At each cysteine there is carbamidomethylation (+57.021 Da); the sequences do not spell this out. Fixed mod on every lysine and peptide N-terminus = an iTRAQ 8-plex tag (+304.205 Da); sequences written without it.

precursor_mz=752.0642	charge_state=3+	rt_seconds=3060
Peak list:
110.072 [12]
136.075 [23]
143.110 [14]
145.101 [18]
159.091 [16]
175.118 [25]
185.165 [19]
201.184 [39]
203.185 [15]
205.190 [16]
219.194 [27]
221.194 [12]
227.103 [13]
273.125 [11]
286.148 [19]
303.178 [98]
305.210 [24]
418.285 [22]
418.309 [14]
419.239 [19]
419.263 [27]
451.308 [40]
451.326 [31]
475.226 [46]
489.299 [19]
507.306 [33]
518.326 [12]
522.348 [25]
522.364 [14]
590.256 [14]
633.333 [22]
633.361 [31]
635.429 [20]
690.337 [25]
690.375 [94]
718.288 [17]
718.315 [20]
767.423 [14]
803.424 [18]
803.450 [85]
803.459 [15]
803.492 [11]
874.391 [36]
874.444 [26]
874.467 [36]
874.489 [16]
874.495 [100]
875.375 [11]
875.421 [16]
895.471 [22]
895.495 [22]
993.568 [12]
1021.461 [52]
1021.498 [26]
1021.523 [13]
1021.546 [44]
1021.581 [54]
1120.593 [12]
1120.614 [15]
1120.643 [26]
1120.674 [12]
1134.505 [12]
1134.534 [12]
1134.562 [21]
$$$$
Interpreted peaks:
m/z 175.12: y1
m/z 286.15: y2-NH3
m/z 303.18: y2
m/z 419.26: b1
m/z 475.23: y4
m/z 518.33: b2
m/z 590.26: y5
m/z 633.36: b3
m/z 690.38: b4
m/z 718.32: y6
m/z 803.46: b5
m/z 874.39: y8
m/z 874.50: b6
m/z 993.57: a7
m/z 1021.46: y9
m/z 1021.55: b7
m/z 1120.64: b8
m/z 1134.56: y10
Possible sequences:
#1 NVDGIAFVIFGVQDGDQR | confident
Modified residues: only the fixed ones
Chemical formula: C93[13C]7H156N27[15N]O31
Calculated monoisotopic mass: 2253.1696 Da
Backbone bonds with an ion: 15 of 17
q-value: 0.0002
Protein's organism: Felis catus
Precursor neutral mass: 2253.171 Da

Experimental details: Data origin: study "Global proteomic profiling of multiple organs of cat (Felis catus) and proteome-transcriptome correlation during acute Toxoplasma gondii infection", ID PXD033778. Organism of origin: Felis catus. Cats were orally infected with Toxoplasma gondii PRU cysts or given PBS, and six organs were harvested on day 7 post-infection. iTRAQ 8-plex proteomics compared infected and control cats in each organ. The sample: time: 7 days post-infection. Protein cleavage by trypsin. The mass spectrometer was TripleTOF 5600.